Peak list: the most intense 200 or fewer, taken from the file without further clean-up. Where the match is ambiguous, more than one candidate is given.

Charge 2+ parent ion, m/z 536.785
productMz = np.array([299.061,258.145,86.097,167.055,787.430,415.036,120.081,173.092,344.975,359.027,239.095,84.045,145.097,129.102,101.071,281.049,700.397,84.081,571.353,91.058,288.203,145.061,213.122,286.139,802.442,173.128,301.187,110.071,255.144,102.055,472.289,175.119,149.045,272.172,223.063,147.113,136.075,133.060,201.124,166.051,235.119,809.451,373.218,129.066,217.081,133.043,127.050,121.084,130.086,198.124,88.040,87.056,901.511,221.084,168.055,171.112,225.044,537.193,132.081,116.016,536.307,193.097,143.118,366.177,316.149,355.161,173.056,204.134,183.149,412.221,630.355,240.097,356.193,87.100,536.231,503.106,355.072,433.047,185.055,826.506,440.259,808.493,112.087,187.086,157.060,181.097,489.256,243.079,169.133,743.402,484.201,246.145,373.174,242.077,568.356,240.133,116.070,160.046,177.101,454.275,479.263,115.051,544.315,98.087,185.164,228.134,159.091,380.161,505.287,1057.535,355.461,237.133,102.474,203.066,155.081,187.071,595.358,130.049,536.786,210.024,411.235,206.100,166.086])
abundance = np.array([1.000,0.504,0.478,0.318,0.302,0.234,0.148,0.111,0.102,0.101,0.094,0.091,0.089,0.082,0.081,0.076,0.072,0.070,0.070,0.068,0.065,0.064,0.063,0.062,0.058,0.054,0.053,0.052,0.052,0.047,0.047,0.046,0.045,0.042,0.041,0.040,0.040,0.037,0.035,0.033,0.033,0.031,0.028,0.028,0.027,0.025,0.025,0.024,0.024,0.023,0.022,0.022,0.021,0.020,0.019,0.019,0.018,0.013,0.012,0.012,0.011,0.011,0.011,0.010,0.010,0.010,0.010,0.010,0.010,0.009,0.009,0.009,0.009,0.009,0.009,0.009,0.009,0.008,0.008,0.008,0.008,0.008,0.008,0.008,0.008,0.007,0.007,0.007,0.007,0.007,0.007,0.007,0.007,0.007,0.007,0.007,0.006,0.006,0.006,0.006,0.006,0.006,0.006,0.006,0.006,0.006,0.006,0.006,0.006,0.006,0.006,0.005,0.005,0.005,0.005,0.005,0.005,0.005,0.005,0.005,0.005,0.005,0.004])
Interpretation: (+57.02)-DISEVVTPR
Conf.: 0.50
Competing matches: D(+57.02)ISEVVTPR (0.20)
The peaks do not settle the modification site.
Assigned peaks (first sequence): immonium E-H2O (84.045), immonium L/I (86.097), immonium L/I isotope (87.100), immonium D (88.040), immonium E (102.055), immonium R-NH3 (112.087), a1 (145.061), b1 (173.056), y1 (175.119), y4-NH3++ (228.134), y2-NH3 (255.144), a2 (258.145), y2 (272.172), b2 (286.139), internal-SEV (316.149), b3-H2O (355.161), y3-NH3 (356.193), b3 (373.174), y3 (373.218), y4-H2O (454.275), y4 (472.289), b4-H2O (484.201), prec++ (536.786), y5 (571.353), y6 (700.397), y7 (787.430)

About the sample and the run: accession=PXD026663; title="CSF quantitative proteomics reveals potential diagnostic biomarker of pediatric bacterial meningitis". The biological material was derived from Homo sapiens. Sample details: material: cerebrospinal fluid. Digested with trypsin. Instrument of acquisition: Q Exactive. Processing: isotope clusters collapsed and converted to charge 1; other peaks left as measured.